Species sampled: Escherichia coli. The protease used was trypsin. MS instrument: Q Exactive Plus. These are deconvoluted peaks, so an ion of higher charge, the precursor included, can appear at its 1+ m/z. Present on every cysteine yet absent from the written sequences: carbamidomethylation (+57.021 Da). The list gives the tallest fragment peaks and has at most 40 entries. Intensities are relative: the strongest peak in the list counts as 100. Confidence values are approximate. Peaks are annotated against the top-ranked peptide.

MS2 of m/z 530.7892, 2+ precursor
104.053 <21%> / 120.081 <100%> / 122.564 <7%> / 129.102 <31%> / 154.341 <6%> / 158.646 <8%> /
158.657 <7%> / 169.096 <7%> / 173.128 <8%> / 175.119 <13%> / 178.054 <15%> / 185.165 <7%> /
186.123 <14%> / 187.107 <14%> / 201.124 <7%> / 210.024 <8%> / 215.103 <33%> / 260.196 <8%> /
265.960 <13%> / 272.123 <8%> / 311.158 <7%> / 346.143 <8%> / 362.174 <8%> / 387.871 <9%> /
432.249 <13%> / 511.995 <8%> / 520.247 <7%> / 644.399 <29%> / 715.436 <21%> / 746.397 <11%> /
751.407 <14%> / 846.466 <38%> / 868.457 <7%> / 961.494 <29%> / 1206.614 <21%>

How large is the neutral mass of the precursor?
Evaluating 2 × (m/z − 1.00728) gives 1059.564 Da.

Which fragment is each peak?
[(846.466, "y8"), (215.103, "b2"), (129.102, "y1-H2O"), (961.494, "y9"), (644.399, "y6"), (715.436, "y7"), (104.053, "M immonium"), (187.107, "a2"), (432.249, "y4"), (346.143, "b3"), (272.123, "int. VGD"), (260.196, "y2")]

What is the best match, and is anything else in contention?
VDMALVGDIK
Match confidence: near certain